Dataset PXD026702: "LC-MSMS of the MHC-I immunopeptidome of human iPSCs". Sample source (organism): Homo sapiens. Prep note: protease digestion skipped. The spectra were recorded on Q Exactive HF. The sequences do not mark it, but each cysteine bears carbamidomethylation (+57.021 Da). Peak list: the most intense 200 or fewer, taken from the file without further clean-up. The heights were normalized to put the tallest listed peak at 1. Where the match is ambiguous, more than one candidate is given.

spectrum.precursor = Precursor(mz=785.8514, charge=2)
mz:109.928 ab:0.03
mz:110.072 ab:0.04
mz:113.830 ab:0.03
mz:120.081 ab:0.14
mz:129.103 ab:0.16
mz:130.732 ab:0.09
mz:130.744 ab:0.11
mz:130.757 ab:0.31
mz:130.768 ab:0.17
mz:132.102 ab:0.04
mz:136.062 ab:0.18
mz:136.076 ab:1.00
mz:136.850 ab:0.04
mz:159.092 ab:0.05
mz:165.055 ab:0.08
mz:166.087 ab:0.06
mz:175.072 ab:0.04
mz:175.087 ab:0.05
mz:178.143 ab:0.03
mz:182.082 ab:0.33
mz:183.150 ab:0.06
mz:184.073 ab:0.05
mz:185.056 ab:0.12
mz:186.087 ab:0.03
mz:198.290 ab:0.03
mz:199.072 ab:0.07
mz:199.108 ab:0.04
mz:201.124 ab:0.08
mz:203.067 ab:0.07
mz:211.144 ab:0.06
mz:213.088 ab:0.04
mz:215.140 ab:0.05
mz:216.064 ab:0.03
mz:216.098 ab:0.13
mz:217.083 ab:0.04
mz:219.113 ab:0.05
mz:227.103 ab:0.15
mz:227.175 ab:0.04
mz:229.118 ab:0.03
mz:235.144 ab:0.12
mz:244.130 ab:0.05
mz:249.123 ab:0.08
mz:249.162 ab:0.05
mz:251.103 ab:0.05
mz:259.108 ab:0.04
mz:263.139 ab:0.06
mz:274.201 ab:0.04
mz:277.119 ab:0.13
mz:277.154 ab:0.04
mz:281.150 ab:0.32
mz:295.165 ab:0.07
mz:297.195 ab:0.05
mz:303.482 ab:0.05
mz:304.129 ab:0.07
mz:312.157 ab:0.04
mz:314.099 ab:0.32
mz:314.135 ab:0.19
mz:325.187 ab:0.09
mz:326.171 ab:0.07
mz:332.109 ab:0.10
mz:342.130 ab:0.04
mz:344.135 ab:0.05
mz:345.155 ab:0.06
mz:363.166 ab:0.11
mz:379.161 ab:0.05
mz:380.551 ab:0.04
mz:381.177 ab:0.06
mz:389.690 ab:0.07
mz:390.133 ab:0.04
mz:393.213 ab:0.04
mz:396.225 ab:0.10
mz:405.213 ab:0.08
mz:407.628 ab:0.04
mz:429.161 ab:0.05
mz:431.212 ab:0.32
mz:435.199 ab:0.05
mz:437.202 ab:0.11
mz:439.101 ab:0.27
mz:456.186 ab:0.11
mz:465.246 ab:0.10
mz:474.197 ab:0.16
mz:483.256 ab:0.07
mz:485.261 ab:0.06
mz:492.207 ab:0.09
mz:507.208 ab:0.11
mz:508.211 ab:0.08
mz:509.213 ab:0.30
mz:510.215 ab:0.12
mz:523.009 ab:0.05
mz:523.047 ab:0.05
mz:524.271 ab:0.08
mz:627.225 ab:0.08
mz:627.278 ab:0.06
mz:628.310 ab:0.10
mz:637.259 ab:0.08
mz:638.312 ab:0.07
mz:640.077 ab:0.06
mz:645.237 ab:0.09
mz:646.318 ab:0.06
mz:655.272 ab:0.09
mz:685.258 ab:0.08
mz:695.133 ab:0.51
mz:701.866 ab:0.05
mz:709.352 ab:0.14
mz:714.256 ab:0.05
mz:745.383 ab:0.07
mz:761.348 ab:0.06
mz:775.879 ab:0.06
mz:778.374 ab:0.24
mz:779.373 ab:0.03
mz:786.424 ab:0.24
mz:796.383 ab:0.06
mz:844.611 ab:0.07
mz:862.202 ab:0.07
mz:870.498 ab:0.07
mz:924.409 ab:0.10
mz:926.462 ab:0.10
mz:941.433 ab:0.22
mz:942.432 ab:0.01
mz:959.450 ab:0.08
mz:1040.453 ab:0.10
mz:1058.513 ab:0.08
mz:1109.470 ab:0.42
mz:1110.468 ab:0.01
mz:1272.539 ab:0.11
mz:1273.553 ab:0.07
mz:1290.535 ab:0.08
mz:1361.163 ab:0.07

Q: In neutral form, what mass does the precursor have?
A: 1569.688 Da [(m/z − 1.00728) × 2].

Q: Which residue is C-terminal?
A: That is tyrosine (Y).

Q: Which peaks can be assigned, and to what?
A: 182.08 y1 | 281.15 y2 | 926.46 y8 | 203.07 b2 | 332.11 b3 | 429.16 b4 | 645.24 b6 | 1040.45 b10 | 263.14 y2-H2O | 185.06 b2-H2O | 314.10 b3-H2O | 627.23 b6-H2O | 1109.47 b11-H2O | 1272.54 b12-H2O | 175.07 a2 | 314.14 internal SEP | 325.19 internal PLN | 396.23 internal PLNA | 483.26 internal PLNAS | 524.27 internal PESPL | 638.31 internal PESPLN | 646.32 internal PLNASY | 136.08 immonium Y | 1110.47 b11-H2O isotope

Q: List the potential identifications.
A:
1) DSEPESPLNASYVY (99%)

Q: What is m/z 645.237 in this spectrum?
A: m/z 645.237 corresponds to b6, i.e. the first 6 residues (DSEPES), charge 1+.

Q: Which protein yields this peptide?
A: Probable ATP-dependent RNA helicase DDX59 (DDX59, Q5T1V6), residues 155 to 168.

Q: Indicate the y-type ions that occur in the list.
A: y1, y2 and y8.